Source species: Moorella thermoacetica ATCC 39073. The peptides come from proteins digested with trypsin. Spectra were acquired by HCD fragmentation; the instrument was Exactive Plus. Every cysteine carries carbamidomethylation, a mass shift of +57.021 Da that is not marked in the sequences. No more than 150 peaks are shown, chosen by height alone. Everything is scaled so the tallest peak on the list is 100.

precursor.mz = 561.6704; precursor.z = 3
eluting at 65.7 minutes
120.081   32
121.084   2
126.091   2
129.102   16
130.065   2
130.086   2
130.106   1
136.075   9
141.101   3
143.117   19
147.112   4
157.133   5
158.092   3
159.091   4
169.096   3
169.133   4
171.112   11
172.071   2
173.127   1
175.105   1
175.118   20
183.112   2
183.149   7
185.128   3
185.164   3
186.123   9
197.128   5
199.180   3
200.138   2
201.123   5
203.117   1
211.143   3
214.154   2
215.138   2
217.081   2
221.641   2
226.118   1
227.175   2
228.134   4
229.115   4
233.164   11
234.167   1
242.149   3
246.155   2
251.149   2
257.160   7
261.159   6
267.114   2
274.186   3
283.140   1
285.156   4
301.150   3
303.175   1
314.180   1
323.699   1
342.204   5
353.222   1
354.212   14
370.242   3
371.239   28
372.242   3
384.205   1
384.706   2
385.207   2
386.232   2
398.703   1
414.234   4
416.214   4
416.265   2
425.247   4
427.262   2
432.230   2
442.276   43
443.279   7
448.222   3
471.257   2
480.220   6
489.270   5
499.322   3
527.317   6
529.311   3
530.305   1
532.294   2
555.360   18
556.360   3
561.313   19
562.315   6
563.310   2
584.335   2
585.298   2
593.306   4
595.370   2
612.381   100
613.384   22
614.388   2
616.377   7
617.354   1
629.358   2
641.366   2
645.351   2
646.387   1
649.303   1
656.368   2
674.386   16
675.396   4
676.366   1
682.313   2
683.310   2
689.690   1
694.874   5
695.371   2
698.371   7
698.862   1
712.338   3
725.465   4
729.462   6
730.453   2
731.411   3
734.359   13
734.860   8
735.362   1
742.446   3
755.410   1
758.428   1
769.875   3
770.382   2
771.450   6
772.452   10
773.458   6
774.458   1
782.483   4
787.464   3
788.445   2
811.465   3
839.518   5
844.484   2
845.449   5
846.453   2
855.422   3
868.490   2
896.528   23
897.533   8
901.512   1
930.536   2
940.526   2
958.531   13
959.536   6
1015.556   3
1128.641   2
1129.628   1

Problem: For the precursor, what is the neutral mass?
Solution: Multiplying (m/z − 1.00728) by 3 gives a neutral mass of 1681.989 Da.

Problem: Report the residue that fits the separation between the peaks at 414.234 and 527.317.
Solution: Gap of 113.083 observed, consistent with residue mass 113.084 for leucine or isoleucine (L/I).

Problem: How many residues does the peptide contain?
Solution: Its length is 17 residues.

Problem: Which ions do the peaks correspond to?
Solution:
ion	m/z
y1 +R	175.12
y2 +V	274.19
y3 +P	371.24
y4 +A	442.28
y4++	221.64
y5 +L	555.36
y6 +G	612.38
y7 +I	725.47
y8 +G	782.48
y10 +GG	896.53
b2 +GK	186.12
b3 +D	301.15
b4 +L	414.23
b5 +L	527.32
b6 +F	674.39
b7 +I	787.46
b8 +G	844.48
b9 +G	901.51
b10 +G	958.53
b12 +IG	1128.64
y1-NH3	158.09
y2-NH3	257.16
y3-NH3	354.21
y4-NH3	425.25
b2-NH3	169.10
b3-H2O	283.14
b6-H2O	656.37
b10-H2O	940.53
b10-NH3++	471.26
a5	499.32
a6	646.39
a10	930.54
int. IG-CO	143.12
int. LA-CO	157.13
int. PV-CO	169.13
int. IG	171.11
int. GGG	172.07
int. LA	185.13
int. PV	197.13
int. LL-CO	199.18
int. DL-CO	201.12
int. LL	227.18
int. IGG	228.13
int. DL	229.12
int. LF-CO	233.16
int. GLA	242.15
int. LF	261.16
int. IGGG	285.16
int. DLL	342.20
int. DLLF	489.27
F immonium	120.08
F immonium iso1	121.08
int. LF-CO iso1	234.17
y3 iso1	372.24
y4 iso1	443.28
y5 iso1	556.36
y6 iso1	613.38
y6 iso2	614.39
y10 iso1	897.53
b10 iso1	959.54

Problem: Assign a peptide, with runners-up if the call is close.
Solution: GKDLLFIGGGIGLAPVR
Certainty: 0.99
Probably co-isolated: TDAKEHLLPLLSWR, 3+, precursor 560.31. Ions: b2 217.08, b4 416.21, y4 561.31, b6 682.31, y6 771.45